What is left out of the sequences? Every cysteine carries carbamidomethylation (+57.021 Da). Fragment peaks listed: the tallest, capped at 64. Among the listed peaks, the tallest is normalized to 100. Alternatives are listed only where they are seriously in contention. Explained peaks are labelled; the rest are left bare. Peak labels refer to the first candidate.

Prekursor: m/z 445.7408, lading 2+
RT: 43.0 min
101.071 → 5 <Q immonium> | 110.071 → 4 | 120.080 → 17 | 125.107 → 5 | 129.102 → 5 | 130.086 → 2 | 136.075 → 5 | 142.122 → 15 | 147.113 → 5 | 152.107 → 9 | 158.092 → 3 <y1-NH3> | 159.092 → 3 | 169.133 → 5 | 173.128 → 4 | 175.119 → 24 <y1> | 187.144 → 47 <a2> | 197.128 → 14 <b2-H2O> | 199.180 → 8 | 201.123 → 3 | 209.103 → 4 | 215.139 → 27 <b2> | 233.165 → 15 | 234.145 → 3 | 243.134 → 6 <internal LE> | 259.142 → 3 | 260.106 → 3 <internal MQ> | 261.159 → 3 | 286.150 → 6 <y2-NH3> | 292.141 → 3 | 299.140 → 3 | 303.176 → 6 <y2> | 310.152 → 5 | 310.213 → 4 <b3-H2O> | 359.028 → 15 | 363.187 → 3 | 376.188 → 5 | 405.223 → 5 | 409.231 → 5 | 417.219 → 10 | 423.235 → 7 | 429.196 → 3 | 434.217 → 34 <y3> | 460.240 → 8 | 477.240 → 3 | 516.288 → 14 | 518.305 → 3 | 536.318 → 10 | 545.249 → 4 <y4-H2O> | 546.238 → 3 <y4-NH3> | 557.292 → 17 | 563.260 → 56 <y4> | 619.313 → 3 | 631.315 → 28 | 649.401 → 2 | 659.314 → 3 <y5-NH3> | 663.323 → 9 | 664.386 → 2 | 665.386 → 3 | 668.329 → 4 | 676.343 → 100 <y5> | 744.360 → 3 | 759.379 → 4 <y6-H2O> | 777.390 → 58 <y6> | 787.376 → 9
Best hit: LTLEMQR (secure)
Mods: none; Chemical formula: C37H67N11O12S; Calculated monoisotopic mass: 889.4691 Da; Error: -2.3 ppm; Intensity explained: 58%; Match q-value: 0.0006; Protein's organism: Homo sapiens
Probably mixed in: LFDVGGQR (2+), giving b2 261.159, b3 376.188, y4 417.219, y5 516.288, y6 631.315

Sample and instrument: In terms of species, the sample is from Homo sapiens. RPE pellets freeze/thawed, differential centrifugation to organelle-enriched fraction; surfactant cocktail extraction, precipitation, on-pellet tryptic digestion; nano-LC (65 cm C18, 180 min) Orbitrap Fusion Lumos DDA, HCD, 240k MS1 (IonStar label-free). Sample details: material: retinal pigment epithelium, organelle-enriched fraction; clinical group: early AMD (Minnesota Grading System stage 2). Digestion enzyme: trypsin. MS used: Orbitrap Fusion Lumos.